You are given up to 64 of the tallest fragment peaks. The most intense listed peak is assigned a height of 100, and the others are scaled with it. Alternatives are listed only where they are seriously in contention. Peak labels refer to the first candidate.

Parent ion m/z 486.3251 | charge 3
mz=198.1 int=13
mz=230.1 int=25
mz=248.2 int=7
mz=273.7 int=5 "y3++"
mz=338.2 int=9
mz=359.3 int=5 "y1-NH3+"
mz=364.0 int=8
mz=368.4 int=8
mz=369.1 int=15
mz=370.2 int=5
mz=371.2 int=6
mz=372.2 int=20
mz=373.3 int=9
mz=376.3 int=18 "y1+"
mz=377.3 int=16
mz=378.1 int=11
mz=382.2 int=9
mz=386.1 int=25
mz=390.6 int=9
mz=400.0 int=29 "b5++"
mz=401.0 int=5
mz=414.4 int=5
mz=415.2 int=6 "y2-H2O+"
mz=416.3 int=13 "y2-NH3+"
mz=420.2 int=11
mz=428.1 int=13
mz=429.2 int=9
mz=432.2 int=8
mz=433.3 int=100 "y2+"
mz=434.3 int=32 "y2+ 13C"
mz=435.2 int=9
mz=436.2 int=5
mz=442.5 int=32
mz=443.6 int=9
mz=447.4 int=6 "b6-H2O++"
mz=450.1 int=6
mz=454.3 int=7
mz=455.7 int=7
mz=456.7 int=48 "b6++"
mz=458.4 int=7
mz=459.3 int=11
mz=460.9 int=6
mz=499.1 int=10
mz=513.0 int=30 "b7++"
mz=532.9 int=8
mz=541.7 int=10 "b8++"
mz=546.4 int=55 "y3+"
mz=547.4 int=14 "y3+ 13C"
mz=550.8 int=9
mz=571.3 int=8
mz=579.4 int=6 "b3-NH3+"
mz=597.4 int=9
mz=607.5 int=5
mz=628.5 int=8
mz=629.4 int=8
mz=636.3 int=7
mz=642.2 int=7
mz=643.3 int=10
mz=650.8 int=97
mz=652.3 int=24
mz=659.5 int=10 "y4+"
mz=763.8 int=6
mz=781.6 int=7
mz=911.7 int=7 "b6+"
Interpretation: [TMT6plex]-RIPTTILGK[TMT6plex] - very high, 99%
Formula: C61[13C]8H123N15[15N]2O16
Intensity explained: 41%
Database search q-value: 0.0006
Precursor neutral mass: 1455.953 Da
Order not shown by the fragments: R1-T5

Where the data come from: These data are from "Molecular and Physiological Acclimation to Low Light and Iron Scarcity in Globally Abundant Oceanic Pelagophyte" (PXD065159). Taxonomy: Pelagomonas calceolata. The study examines how the marine pelagophyte Pelagomonas calceolata acclimates to combined iron and light limitation. Cultures grown at high or low light and iron replete, deplete, or iron-resupplied were sampled at day and night for TMT-labelled proteomics, pooled into five TMT 10-plex sets with internal reference channels and fractionated by high-pH chromatography. Experimental condition: strain: CCMP1756; material: cells; medium: Aquil synthetic seawater; mixed conditions: iron replete, deplete and resupply at high and low light, day and night, plus pooled reference; fraction: 4. Protease: trypsin. For these measurements the instrument was LTQ Orbitrap Velos and fragmentation was done by CID. Low-resolution MS/MS; allow 0.5 m/z on fragment masses.